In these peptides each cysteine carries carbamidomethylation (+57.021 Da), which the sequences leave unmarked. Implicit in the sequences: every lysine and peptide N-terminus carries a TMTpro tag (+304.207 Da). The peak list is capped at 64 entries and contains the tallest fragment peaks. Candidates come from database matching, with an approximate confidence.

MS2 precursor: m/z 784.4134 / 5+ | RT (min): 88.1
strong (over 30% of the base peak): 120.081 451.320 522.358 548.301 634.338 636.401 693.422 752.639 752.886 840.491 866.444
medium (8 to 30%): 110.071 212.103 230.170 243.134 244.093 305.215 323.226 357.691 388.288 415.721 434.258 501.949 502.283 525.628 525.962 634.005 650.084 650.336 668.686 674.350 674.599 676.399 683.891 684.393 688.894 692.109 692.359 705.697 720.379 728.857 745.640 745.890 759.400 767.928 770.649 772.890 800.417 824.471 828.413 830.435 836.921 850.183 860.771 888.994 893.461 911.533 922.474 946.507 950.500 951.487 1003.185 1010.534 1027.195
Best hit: ENPNANKGTLEDQIIQANPALEAFGNAK plus a calcium ion in place of two protons (+37.947 Da), site not determined, 90%
Protein match: Myosin-6 (Myh6, Q02566)
Species: Mus musculus
Measured neutral mass: 3917.031 Da
What each peak is: y1 at 451.320, y2 at 522.358, y3 at 636.401, y4 at 693.422, y5 at 840.491, y6 at 911.533, y12++ at 772.890, y13++ at 836.921, y14++ at 893.461, b1 at 434.258, b2 at 548.301, b4 at 759.400, b5 at 830.435, b7++ at 688.894, b9++ at 767.928, b10++ at 824.471, b11++ at 888.994, b12++ at 946.507, b13++ at 1010.534, y4-NH3 at 676.399, y11-NH3++ at 728.857, y13-NH3++ at 828.413, int. NP at 212.103, int. LE at 243.134, int. DQ at 244.093, F immonium at 120.081, whole tag at 305.215

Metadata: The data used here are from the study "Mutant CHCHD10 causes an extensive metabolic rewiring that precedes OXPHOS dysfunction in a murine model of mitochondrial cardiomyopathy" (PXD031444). Biological source: Mus musculus. Conditions of this sample: material: heart. Digestion enzyme: trypsin. Tandem mass spectra were obtained on Orbitrap Fusion Lumos by means of HCD fragmentation.